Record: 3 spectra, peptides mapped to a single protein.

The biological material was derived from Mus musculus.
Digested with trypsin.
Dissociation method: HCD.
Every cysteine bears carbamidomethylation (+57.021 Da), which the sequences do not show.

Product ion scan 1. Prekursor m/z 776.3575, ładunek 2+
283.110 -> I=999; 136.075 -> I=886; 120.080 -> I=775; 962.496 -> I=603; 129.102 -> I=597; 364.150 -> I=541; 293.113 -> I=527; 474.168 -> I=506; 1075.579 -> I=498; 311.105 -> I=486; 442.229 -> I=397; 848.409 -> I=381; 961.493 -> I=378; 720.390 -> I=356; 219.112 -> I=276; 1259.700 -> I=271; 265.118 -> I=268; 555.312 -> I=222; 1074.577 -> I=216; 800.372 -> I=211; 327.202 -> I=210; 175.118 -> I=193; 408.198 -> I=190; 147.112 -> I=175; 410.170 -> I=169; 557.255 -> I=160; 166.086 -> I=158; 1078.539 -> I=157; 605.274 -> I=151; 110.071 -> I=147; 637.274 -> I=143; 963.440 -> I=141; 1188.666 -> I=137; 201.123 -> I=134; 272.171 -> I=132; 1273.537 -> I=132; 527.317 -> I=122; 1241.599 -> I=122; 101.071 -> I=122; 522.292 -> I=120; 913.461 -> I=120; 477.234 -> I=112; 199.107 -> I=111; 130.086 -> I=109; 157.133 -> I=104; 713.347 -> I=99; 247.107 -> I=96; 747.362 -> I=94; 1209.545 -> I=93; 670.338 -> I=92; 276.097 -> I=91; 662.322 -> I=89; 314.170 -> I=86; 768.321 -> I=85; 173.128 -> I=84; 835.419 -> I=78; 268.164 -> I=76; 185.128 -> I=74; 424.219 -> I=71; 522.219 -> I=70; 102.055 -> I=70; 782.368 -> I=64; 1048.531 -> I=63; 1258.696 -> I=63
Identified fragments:
m/z 120.080: imm(F)
m/z 136.075: imm(Y)
m/z 166.086: y1
m/z 247.107: b2-CH4SO
m/z 283.110: a2
m/z 311.105: b2
m/z 327.202: PTK internal
m/z 410.170: b3-CH4SO
m/z 442.229: DPTK internal
m/z 474.168: b3
m/z 522.292: y4
m/z 555.312: PTKDI internal
m/z 637.274: b11 2+
m/z 720.390: y6
m/z 768.321: b7-CH4SO
m/z 835.419: y7
m/z 1078.539: y10
m/z 1209.545: b11-CH4SO
m/z 1241.599: y11
m/z 1273.537: b11
Call: M(ox)YYSGVDPTKDIF
Match confidence: 99%
Could also be: none

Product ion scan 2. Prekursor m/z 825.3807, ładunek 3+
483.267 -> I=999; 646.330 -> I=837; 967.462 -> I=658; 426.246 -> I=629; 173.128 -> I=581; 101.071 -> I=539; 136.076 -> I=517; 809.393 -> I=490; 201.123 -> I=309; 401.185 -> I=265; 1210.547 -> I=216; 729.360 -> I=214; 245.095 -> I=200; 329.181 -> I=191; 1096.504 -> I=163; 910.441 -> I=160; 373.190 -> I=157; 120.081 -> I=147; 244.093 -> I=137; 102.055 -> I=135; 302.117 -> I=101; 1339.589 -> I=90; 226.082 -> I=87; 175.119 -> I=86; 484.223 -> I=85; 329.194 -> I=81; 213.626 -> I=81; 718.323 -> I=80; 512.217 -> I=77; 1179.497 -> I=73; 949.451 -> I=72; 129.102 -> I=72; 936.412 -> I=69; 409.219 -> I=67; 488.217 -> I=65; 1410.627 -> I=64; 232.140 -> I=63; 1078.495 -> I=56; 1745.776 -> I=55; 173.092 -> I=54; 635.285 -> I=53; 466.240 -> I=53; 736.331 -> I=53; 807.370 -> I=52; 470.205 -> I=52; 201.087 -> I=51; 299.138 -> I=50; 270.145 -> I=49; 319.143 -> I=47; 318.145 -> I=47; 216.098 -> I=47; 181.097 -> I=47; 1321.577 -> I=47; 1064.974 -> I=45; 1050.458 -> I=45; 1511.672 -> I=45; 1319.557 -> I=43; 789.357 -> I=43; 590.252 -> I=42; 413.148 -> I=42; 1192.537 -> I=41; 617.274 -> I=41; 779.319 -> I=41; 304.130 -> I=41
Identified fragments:
m/z 101.071: imm(Q)
m/z 102.055: imm(E)
m/z 120.081: imm(F)
m/z 136.076: imm(Y)
m/z 173.092: TA internal
m/z 173.128: a2
m/z 175.119: y1
m/z 201.087: AE internal
m/z 201.123: b2
m/z 213.626: y4 2+
m/z 216.098: EN-CO internal
m/z 226.082: EN-H2O internal
m/z 232.140: y2
m/z 244.093: EN internal
m/z 245.095: PM(ox) internal
m/z 302.117: PM(ox)G internal
m/z 304.130: M(ox)GV internal
m/z 318.145: YGP internal
m/z 329.181: b3
m/z 329.194: y3
m/z 401.185: PM(ox)GV internal
m/z 409.219: y4-NH3
m/z 426.246: y4
m/z 466.240: y5-NH3
m/z 483.267: y5
m/z 488.217: PM(ox)GVS internal
m/z 635.285: PM(ox)GVSF internal
m/z 646.330: y6
m/z 729.360: b7
m/z 809.393: y7
m/z 910.441: y8
m/z 949.451: y9-H2O
m/z 967.462: y9
m/z 1064.974: y20-NH3 2+
m/z 1078.495: y10-H2O
m/z 1096.504: y10
m/z 1192.537: y11-H2O
m/z 1210.547: y11
m/z 1321.577: y12-H2O
m/z 1339.589: y12
m/z 1410.627: y13
m/z 1511.672: y14
m/z 1745.776: y16
Call: SIQPM(ox)GVSFTAENEGTYYGPPGR
Match confidence: 85%
Could also be: SIQP(ox)MGVSFTAENEGTYYGPPGR [10%]
These differ only in where the modification sits.

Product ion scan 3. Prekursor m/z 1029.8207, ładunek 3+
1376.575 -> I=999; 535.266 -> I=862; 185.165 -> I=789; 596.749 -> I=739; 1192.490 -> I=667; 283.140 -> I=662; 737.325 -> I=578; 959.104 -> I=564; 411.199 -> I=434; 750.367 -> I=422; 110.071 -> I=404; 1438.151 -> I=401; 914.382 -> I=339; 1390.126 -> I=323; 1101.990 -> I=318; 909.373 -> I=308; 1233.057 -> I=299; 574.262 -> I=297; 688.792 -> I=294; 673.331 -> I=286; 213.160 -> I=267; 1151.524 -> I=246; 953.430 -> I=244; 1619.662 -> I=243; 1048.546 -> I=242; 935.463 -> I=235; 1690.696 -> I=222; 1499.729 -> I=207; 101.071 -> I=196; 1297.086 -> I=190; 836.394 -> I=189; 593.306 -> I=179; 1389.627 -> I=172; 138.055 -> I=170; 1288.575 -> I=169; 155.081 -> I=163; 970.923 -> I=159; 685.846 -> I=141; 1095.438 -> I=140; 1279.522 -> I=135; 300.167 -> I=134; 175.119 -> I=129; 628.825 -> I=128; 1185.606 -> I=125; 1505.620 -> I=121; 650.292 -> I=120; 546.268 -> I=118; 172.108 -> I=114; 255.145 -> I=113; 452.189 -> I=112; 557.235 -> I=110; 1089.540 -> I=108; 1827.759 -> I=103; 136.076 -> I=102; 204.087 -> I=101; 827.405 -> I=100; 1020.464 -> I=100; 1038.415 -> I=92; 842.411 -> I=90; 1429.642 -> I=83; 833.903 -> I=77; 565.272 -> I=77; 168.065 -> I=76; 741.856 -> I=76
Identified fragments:
m/z 101.071: imm(Q)
m/z 110.071: imm(H)
m/z 136.076: imm(Y)
m/z 155.081: PG internal
m/z 175.119: y1
m/z 185.165: a2
m/z 213.160: b2
m/z 283.140: PGQ internal
m/z 411.199: PGQQ internal
m/z 452.189: HANE internal
m/z 535.266: y4
m/z 574.262: PGQQY internal
m/z 596.749: y11 2+
m/z 650.292: y5
m/z 673.331: PGQQYV internal
m/z 688.792: y13 2+
m/z 737.325: y6
m/z 909.373: y8
m/z 914.382: y17 2+
m/z 959.104: y26 3+
m/z 970.923: y18 2+
m/z 1020.464: y19 2+
m/z 1038.415: y9
m/z 1048.546: b9
m/z 1095.438: y10
m/z 1101.990: y20 2+
m/z 1151.524: y21 2+
m/z 1192.490: y11
m/z 1233.057: y22 2+
m/z 1279.522: y12
m/z 1288.575: y23-NH3 2+
m/z 1297.086: y23 2+
m/z 1376.575: y13
m/z 1389.627: y25 2+
m/z 1390.126: y25 2+ iso1
m/z 1429.642: y26-NH3 2+
m/z 1438.151: y26 2+
m/z 1505.620: y14
m/z 1619.662: y15
m/z 1690.696: y16
m/z 1827.759: y17
Call: VLPGQQYVYVLHANEPSPGEGDSN(deam)CVTR
Match confidence: 99%
Could also be: none

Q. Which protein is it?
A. Ceruloplasmin (Cp, Q61147).

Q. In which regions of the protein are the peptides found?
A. VLPGQQYVYVLHANEPSPGEGDSNCVTR (149-176), SIQPMGVSFTAENEGTYYGPPGR (473-495), MYYSGVDPTKDIF (533-545).

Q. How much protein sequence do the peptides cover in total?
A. Together they cover 64 out of 1061 residues (6%).